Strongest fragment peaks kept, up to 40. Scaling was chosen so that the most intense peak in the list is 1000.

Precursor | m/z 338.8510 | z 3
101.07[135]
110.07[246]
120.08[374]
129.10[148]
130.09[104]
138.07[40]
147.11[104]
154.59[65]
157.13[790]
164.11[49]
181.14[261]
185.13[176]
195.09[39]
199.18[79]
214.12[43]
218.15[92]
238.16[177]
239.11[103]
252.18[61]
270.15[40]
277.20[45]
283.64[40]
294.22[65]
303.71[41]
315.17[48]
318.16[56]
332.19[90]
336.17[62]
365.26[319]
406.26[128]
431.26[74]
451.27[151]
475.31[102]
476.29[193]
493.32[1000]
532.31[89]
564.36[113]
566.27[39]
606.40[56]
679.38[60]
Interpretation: PTHFTVNAK (firm, 99%)
Calculated mass: 1013.5294 Da
Precursor mass error: +1.7 ppm
Bonds covered: 6 of 8
Species: Homo sapiens
Precursor neutral mass: 1013.531 Da
Stretches of unproven order: P1-H3
Interpreted peaks: 110.07 -> H immonium; 120.08 -> F immonium; 129.10 -> y1-18; 130.09 -> y1-17; 147.11 -> y1; 218.15 -> y2; 283.64 -> b5-18^2; 315.17 -> y3-17; 318.16 -> b3-18; 332.19 -> y3; 336.17 -> b3; 431.26 -> y4; 532.31 -> y5; 566.27 -> b5-18; 679.38 -> y6

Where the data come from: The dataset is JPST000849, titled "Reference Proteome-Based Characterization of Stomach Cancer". The sample was taken from Homo sapiens. Conditions of this sample: strain: MKN-74; material: cells; health: stomach cancer; fraction: fraction 7. The proteins were cleaved with trypsin. Instrument: Q Exactive; fragmentation: HCD.